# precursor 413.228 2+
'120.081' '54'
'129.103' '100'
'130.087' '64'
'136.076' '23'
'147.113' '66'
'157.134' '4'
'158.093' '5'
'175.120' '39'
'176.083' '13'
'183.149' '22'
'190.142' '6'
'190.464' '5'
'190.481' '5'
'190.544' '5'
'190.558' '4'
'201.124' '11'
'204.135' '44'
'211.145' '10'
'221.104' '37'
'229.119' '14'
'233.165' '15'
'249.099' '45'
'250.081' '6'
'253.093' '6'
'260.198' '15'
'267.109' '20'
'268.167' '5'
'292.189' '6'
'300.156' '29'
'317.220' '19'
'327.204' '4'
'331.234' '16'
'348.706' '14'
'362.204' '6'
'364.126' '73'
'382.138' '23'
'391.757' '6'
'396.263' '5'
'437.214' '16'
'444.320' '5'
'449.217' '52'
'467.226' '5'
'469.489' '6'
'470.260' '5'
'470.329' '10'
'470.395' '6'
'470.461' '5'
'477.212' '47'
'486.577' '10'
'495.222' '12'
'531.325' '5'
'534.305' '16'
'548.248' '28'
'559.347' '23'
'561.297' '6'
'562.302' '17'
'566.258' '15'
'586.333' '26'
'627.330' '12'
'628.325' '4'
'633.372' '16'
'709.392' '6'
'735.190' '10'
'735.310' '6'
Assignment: EHDIAIK
Probability correct: 99%
Mods: none
Elemental formula: C36H60N10O12
Monoisotopic mass: 824.4392 Da
Intensity explained: 51%
Backbone bonds with an ion: 6 of 6
Source protein: Cell division cycle protein 27 homolog (CDC27, P30260)
Residues whose order the peaks leave open: none
What each peak is: 129.103: y1-H2O, 130.087: y1-NH3, 147.113: y1, 249.099: b2-H2O, 260.198: y2, 267.109: b2, 300.156: DIA internal, 331.234: y3, 348.706: y6++, 364.126: b3-H2O, 382.138: b3, 437.214: HDIA internal, 444.320: y4, 467.226: a4, 477.212: b4-H2O, 495.222: b4, 548.248: b5-H2O, 559.347: y5, 566.258: b5

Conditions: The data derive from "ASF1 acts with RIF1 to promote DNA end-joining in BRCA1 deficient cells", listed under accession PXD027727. The analysed material came from Homo sapiens. The sample: strain: HEK293T; material: cells; genotype: SFB tag knock-in at endogenous RIF1 N-terminus; treatment: bait: SFB-RIF1; extract: chromatin fraction, tandem affinity purification. Protease used: trypsin. Run on Q Exactive HF, fragmented with HCD.